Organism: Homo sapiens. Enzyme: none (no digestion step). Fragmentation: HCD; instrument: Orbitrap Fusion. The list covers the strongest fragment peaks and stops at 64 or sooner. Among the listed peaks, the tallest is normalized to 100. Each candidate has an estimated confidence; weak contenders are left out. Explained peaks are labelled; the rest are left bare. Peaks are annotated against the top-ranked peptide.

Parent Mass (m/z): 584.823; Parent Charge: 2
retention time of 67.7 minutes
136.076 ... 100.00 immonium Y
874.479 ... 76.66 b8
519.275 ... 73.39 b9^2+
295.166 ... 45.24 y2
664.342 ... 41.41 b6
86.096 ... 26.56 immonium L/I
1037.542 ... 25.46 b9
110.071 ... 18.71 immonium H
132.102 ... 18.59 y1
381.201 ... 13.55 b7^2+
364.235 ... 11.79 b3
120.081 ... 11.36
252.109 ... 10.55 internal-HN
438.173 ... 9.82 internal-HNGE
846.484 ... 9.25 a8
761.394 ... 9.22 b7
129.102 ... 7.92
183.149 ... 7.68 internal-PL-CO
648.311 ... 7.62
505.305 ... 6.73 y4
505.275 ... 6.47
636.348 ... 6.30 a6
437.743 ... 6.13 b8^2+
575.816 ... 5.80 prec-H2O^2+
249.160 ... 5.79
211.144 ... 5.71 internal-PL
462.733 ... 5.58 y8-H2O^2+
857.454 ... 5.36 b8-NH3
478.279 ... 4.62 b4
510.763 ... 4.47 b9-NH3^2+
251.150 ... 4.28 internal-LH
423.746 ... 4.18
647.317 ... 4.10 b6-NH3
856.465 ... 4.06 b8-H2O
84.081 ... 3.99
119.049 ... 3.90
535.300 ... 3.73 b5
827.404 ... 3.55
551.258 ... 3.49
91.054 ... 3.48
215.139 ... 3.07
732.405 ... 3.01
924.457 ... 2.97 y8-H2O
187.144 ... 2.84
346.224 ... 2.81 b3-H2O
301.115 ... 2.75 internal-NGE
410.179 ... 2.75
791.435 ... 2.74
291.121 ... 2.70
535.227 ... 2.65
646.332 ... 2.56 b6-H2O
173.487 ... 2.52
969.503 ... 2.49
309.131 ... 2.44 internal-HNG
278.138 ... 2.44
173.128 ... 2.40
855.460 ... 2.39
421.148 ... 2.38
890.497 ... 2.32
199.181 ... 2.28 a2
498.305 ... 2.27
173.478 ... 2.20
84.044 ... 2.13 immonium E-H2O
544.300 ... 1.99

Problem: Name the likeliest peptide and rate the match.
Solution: LLHNGEPLYI - firm

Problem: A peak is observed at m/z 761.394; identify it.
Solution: Ion b7 is the peak at m/z 761.394: the first 7 residues (LLHNGEP), charge 1+.